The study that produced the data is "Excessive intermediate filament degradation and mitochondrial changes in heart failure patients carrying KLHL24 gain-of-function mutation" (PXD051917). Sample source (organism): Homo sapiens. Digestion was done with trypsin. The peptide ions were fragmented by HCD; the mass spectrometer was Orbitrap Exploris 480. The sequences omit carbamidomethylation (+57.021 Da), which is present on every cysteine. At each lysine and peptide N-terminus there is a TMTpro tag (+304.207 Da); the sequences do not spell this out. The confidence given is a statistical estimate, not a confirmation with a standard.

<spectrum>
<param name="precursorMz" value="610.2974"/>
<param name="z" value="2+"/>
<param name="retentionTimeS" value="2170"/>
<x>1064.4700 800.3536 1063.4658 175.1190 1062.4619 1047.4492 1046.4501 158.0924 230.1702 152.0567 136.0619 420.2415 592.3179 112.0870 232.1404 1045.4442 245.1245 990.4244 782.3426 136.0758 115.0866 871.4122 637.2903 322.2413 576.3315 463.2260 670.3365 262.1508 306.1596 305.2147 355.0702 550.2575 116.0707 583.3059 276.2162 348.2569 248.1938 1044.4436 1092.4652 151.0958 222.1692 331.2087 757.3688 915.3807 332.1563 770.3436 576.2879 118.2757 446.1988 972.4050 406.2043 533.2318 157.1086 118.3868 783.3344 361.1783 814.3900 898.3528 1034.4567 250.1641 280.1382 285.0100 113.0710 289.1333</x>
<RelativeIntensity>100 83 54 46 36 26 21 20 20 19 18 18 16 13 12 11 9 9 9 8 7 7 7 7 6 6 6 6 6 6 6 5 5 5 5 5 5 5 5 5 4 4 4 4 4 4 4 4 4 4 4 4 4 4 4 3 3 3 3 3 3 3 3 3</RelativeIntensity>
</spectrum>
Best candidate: DYSSGGSSR
Confidence in the match: very strong
Also possible: n/a
Modified residues: only the fixed ones | Theoretical neutral mass: 1218.5801 Da | Mass error: +0.1 ppm | Bonds covered: 8 of 8 | Protein match: 182 kDa tankyrase-1-binding protein (TNKS1BP1, Q9C0C2)
Ion assignments:
ion	m/z
y1	175.1190
y2	262.1508
y4	406.2043
y5	463.2260
y6	550.2575
y7	637.2903
y8	800.3536
b1	420.2415
b2	583.3059
b3	670.3365
b4	757.3688
b5	814.3900
b6	871.4122
y1-18	157.1086
y1-17	158.0924
y2-17	245.1245
y3-17	332.1563
y5-17	446.1988
y6-17	533.2318
y8-18	782.3426
y8-17	783.3344
immonium R-17	112.0870
immonium Y	136.0758
intact tag	305.2147